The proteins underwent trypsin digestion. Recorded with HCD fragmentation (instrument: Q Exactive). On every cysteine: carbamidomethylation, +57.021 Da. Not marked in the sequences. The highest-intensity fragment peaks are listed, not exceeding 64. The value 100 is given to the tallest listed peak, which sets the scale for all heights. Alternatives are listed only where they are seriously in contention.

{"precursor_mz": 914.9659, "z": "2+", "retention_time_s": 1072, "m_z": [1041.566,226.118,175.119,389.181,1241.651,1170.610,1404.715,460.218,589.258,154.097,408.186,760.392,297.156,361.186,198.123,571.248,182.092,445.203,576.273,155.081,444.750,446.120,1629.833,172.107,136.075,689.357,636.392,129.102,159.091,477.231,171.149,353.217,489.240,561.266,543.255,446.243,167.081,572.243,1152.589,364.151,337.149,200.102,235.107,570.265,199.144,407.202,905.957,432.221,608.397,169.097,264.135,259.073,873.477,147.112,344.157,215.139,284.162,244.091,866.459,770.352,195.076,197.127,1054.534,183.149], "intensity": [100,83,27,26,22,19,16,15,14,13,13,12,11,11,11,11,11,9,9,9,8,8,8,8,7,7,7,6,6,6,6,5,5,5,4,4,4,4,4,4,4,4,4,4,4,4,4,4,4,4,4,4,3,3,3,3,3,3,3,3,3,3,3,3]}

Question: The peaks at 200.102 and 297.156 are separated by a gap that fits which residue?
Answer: The gap comes to 97.054. The residue that fits is proline (P), residue mass 97.053.

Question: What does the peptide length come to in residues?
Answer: 18 residues.

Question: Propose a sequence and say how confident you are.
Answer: QAPQYAEPALALSGAADR (confident, 99%)

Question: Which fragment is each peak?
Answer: [(175.119, "y1"), (361.186, "y3"), (432.221, "y4"), (489.240, "y5"), (576.273, "y6"), (689.357, "y7"), (760.392, "y8"), (873.477, "y9"), (1041.566, "y11"), (1170.610, "y12"), (1241.651, "y13"), (1404.715, "y14"), (1629.833, "y16"), (200.102, "b2"), (297.156, "b3"), (344.157, "y3-NH3"), (1152.589, "y12-H2O"), (182.092, "b2-H2O"), (407.202, "b4-H2O"), (408.186, "b4-NH3"), (570.265, "b5-H2O"), (571.248, "b5-NH3"), (770.352, "b7-H2O"), (172.107, "a2"), (905.957, "p-H2O++"), (169.097, "internal AP"), (198.123, "internal PQ-CO"), (226.118, "internal PQ"), (235.107, "internal YA"), (353.217, "internal PALA"), (364.151, "internal YAE"), (389.181, "internal PQY"), (460.218, "internal APQY"), (589.258, "internal PQYAE"), (136.075, "imm. Y")]